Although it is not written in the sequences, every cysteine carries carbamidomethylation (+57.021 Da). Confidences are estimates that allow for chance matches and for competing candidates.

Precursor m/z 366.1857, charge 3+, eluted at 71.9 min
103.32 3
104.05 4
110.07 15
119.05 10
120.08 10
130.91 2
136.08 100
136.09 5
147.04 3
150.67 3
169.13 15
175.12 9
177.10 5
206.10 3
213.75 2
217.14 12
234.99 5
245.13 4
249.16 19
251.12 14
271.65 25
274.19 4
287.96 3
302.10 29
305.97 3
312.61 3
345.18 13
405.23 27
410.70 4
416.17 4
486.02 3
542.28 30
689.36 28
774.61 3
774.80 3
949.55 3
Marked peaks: 175.12 = y1 | 274.19 = y2 | 405.23 = y3 | 542.28 = y4 | 271.65 = y4++ | 689.36 = y5 | 345.18 = y5++ | 410.70 = y6++ | 249.16 = a2 | 217.14 = int(LM-CO) | 245.13 = int(LM) | 416.17 = int(MFH) | 104.05 = immonium M | 110.07 = immonium H | 120.08 = immonium F | 136.08 = immonium Y
Candidate: YLMFHMVR
Certainty: 99%
Molecular formula: C51H77N13O10S2 | Error: -0.5 ppm | Matched intensity: 72% | Neutral mass: 1095.535 Da

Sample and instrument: In terms of species, the sample is from Arabidopsis thaliana. The sample: strain: Columbia-0; genotype: wild type. Protein digestion was performed with trypsin. Fragmentation: HCD; instrument: Q Exactive HF.